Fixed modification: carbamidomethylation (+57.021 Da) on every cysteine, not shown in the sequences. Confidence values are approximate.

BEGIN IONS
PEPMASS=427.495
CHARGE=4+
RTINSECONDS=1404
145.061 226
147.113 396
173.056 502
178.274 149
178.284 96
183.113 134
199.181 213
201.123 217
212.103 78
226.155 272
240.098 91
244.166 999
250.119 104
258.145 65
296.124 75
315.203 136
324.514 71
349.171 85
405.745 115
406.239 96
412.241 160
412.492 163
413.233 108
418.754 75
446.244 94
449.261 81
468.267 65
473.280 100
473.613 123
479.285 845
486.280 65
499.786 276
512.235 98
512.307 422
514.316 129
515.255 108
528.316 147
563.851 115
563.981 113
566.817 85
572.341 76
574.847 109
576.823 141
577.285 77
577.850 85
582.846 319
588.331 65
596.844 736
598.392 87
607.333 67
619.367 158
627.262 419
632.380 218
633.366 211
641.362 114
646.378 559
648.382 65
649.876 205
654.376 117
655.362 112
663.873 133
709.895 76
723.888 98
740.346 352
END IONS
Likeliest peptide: (carb)-EVPRHLRQPGIHPK [medium]
Neutral mass: 1705.951 Da
Peaks accounted for: a1 (145.061), y1 (147.113), b1 (173.056), y2-H2O (226.155), y2 (244.166), y12^3+ (479.285), y13^3+ (512.307), b10^2+ (607.333), y6 (648.382), b11-NH3^2+ (655.362), b11^2+ (663.873), b12-NH3^2+ (723.888)

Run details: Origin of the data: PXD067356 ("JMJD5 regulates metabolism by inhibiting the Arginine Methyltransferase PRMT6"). Species listed for the study: Homo sapiens and Mus musculus. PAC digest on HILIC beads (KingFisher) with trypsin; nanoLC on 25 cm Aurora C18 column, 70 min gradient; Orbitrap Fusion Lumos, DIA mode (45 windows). Sample conditions: genotype: JMJD5 wild type. Protease used: trypsin. Mass spectrometer Orbitrap Fusion Lumos, fragmentation HCD.